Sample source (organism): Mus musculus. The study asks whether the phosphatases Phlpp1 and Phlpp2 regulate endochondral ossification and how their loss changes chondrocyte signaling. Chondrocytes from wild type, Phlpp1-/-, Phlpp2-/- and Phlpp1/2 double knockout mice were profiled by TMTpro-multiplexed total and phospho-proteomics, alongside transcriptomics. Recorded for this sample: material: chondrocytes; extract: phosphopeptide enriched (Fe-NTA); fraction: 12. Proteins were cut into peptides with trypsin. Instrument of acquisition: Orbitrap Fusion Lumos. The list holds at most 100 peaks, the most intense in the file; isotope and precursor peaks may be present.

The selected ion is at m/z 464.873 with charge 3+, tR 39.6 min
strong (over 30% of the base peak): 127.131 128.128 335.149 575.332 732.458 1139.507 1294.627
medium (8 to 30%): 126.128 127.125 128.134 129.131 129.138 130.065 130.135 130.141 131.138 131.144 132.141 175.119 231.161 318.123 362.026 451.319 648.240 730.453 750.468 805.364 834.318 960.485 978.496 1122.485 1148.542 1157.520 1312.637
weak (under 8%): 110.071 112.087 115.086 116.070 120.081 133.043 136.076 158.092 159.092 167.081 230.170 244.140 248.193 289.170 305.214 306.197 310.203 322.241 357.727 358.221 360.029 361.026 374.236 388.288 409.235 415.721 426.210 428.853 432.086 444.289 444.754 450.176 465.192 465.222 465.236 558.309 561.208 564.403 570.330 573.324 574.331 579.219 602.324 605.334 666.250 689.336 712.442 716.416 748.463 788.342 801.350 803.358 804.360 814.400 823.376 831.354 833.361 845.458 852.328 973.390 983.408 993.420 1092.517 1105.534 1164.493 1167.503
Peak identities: 335.15 [y2], 128.13 [tag reporter], 127.13 [tag reporter], 126.13 [tag reporter], 129.14 [tag reporter], 130.14 [tag reporter], 127.13 [tag reporter], 960.49 [b5-H3PO4], 131.14 [tag reporter], 131.14 [tag reporter], 128.13 [tag reporter], 129.13 [tag reporter], 130.14 [tag reporter], 175.12 [y1], 834.32 [y6-H3PO4], 132.14 [tag reporter], 648.24 [y5-H3PO4], 231.16 [b1(2+)], 318.12 [y2-NH3], 159.09 [imm W], 716.42 [b3-H3PO4], 305.21 [intact tag], 112.09 [imm R-NH3], 450.18 [y3], 158.09 [y1-NH3], 845.46 [b4-H3PO4], 579.22 [y4], 814.40 [b3], 133.04 [imm C(cam)], 561.21 [y4-H2O]
ID: [TMTpro]-RWS[Phospho]EDC[Carbamidomethyl]R
P(correct): 99%
Modified residues: a TMTpro tag on the N-terminus, phosphorylation on S3 and carbamidomethylation on C6
Elemental formula: C48[13C]7H87N16[15N]2O20PS
Calculated monoisotopic mass: 1391.5978 Da
Share of listed intensity explained: 47%
Cleavages seen: 5 of 6
Organism: Mus musculus
Precursor neutral mass: 1391.597 Da
Order not fixed by the main ion series: W2-S3